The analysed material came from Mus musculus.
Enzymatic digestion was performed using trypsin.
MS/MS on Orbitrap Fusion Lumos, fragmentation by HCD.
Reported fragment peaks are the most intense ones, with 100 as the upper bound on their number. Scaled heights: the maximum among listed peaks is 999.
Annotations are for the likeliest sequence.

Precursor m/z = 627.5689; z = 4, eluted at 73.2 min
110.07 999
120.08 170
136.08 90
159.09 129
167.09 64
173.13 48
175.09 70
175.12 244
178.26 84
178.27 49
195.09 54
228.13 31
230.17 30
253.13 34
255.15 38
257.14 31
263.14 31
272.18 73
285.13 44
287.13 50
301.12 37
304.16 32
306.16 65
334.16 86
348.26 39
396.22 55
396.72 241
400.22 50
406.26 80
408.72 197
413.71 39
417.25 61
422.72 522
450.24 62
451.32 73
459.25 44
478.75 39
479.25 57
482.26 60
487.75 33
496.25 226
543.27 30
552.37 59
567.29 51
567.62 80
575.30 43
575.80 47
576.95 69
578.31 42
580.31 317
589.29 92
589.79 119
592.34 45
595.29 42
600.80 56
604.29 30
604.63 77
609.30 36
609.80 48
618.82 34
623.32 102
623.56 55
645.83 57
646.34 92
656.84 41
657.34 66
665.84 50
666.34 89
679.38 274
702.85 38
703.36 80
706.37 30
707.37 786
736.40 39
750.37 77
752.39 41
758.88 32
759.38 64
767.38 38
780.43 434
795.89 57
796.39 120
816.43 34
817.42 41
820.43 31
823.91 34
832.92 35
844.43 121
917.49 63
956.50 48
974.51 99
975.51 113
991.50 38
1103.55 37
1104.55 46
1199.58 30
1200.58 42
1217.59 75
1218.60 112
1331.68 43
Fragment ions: 110.07 Imm-H; 120.08 Imm-F; 136.08 Imm-Y; 159.09 Imm-W; 167.09 internal GH-CO; 175.12 y1; 195.09 internal GH; 228.13 internal LN; 257.14 internal HF-CO; 263.14 internal VY; 285.13 internal HF; 287.13 y2-NH3; 301.12 internal NEG; 304.16 y2; 306.16 internal FW-CO; 334.16 internal FW; 400.22 y3-NH3; 406.26 b1; 413.71 b4-H2O²⁺; 417.25 y3; 422.72 b4²⁺; 450.24 y7-H2O²⁺; 459.25 y7²⁺; 478.75 y8-H2O²⁺; 487.75 y8²⁺; 496.25 b5²⁺; 543.27 y9-H2O²⁺; 580.31 y4; 589.29 b6²⁺; 589.79 b6²⁺ iso1; 592.34 b2; 609.30 y10²⁺; 609.80 y10²⁺ iso1; 623.32 parent-NH3⁴⁺; 623.56 parent-NH3⁴⁺ iso1; 645.83 b7²⁺; 656.84 y11-H2O²⁺; 657.34 y11-H2O²⁺ iso1; 665.84 y11²⁺; 679.38 y5; 702.85 b8²⁺; 707.37 b3; 750.37 y12-NH3²⁺; 758.88 y12²⁺; 767.38 b9²⁺; 780.43 y6; 795.89 b10²⁺; 816.43 a4; 823.91 y13-NH3²⁺; 844.43 b4; 917.49 y7; 956.50 y8-H2O; 974.51 y8; 975.51 y8 iso1; 991.50 b5; 1103.55 y9; 1104.55 y9 iso1; 1199.58 y10-H2O; 1200.58 y10-H2O iso1; 1217.59 y10; 1218.60 y10 iso1
Peptide: (tmtpro)-TWDHFWLNEGHTVYLER
ID confidence: 99%
Modified residues: a TMTpro tag on the N-terminus; Chemical formula: C111[13C]7H164N28[15N]2O31; Precursor mass error: +4.4 ppm; Matched intensity: 74%; Bond coverage: 16 of 16; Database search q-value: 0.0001; Source protein: Leukotriene A-4 hydrolase (Lta4h, P24527); Position in protein: 311-327; Species: Mus musculus; Residues the ladder does not order: none